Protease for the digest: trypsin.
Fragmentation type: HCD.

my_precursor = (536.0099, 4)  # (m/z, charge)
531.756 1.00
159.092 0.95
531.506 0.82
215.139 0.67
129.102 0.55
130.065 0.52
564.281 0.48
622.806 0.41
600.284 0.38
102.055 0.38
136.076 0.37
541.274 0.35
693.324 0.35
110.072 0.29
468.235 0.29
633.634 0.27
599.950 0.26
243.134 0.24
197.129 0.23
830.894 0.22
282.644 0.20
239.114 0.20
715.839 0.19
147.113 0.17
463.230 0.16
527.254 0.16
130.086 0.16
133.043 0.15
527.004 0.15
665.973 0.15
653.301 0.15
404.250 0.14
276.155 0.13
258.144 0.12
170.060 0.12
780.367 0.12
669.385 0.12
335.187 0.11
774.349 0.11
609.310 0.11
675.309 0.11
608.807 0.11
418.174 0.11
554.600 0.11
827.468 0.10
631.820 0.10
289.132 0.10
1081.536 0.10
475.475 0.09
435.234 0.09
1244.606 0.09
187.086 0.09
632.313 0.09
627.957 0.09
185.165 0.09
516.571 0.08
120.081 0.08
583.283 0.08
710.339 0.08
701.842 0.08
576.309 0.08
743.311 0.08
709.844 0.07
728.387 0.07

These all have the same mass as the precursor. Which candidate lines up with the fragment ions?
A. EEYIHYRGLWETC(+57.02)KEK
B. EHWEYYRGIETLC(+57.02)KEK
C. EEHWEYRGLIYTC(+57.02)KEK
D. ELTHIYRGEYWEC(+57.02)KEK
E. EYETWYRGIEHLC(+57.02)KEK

ELTHIYRGEYWEC(+57.02)KEK, labeled D.

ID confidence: 0.99
Identified fragments:
147.113,y1
276.155,y2
404.250,y3
564.281,y4
282.644,y4^2
693.324,y5
774.349,y11^2
516.571,y11^3
830.894,y12^2
599.950,y13^3
633.634,y14^3
475.475,y14^4
243.134,b2
129.102,y1-H2O
130.086,y1-NH3
258.144,y2-H2O
675.309,y5-H2O
463.230,b4-H2O
576.309,b5-H2O
1081.536,b9-H2O
541.274,b9-H2O^2
1244.606,b10-H2O
622.806,b10-H2O^2
715.839,b11-H2O^2
780.367,b12-H2O^2
102.055,a1
215.139,a2
531.506,precursor-H2O^4
531.756,precursor-NH3^4
239.114,internal TH
289.132,internal C(+57.02)K
418.174,internal EC(+57.02)K
110.072,H immonium
133.043,C(cam) immonium
136.076,Y immonium
159.092,W immonium
600.284,y13^3 iso1